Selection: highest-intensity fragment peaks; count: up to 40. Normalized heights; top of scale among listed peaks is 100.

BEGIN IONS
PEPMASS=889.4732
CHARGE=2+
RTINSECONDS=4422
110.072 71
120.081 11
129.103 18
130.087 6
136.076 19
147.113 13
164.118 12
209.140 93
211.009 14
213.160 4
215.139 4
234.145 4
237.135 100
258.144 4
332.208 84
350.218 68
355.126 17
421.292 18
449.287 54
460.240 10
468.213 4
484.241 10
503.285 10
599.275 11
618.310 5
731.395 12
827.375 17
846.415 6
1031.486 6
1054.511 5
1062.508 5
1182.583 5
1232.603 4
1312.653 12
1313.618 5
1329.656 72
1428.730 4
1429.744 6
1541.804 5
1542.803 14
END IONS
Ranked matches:
1) HVLVPGITDDIDNLEK - 99%
Modified residues: none; Theoretical neutral mass: 1776.9258 Da; Precursor error: +3.4 ppm; Explained intensity: 80%; Bond coverage: 9 of 15; Species: Clostridioides difficile; Measured neutral mass: 1776.932 Da
Peak assignments: 147.113 [y(1)], 503.285 [y(4)], 618.310 [y(5)], 731.395 [y(6)], 846.415 [y(7)], 1232.603 [y(11)], 1329.656 [y(12)], 1428.730 [y(13)], 1541.804 [y(14)], 237.135 [b(2)], 350.218 [b(3)], 449.287 [b(4)], 129.103 [y(1)-H2O], 130.087 [y(1)-NH3], 258.144 [y(2)-H2O], 332.208 [b(3)-H2O], 209.140 [a(2)], 421.292 [a(4)], 213.160 [int(VL)], 215.139 [int(IT)], 484.241 [int(PGITD)], 110.072 [Imm-H], 1429.744 [y(13) M+1]

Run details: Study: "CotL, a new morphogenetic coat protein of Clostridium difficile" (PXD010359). Origin (species): Clostridioides difficile 630. The sample: strain: 630; material: spores; extract: total spore proteins, urea 8 M. Digestion protease: trypsin. Peptides were fragmented with HCD and the spectra were recorded on Q Exactive HF.